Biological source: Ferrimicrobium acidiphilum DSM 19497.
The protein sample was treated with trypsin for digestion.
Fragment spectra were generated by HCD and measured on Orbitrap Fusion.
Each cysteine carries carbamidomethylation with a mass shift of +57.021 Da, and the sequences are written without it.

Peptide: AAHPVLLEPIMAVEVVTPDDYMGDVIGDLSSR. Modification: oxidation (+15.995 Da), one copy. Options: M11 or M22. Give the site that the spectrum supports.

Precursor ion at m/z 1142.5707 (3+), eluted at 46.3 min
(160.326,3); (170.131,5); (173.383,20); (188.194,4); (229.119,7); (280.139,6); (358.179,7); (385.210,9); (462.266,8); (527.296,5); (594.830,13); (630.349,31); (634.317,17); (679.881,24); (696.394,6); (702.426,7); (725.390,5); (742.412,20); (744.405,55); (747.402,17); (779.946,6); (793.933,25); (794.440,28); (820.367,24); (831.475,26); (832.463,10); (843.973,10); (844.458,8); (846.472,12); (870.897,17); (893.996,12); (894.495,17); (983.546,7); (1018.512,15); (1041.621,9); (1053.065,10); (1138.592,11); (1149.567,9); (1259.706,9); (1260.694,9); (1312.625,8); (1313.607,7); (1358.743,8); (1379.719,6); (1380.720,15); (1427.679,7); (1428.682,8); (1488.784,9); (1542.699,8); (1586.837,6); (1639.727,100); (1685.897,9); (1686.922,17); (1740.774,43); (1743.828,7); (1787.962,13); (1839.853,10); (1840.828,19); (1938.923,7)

b14++ at 744.405, y15 at 1639.727 and y16 at 1740.774 will fit M11 but will not fit M22. The peptide is AAHPVLLEPIM(ox)AVEVVTPDDYMGDVIGDLSSR, with the modification on M11.

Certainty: near certain
Assignments: 462.266 = y4 | 634.317 = y6 | 747.402 = y7 | 846.472 = y8 | 1018.512 = y10 | 1149.567 = y11 | 1312.625 = y12 | 1542.699 = y14 | 1639.727 = y15 | 820.367 = y15++ | 1740.774 = y16 | 870.897 = y16++ | 1839.853 = y17 | 1938.923 = y18 | 280.139 = b3 | 702.426 = b7 | 831.475 = b8 | 1041.621 = b10 | 594.830 = b11++ | 1259.706 = b12 | 630.349 = b12++ | 1358.743 = b13 | 679.881 = b13++ | 744.405 = b14++ | 1586.837 = b15 | 793.933 = b15++ | 893.996 = b17++ | 229.119 = int. VE | 358.179 = int. PIM(ox) | 385.210 = int. GDVI | 794.440 = b15++ isotope | 894.495 = b17++ isotope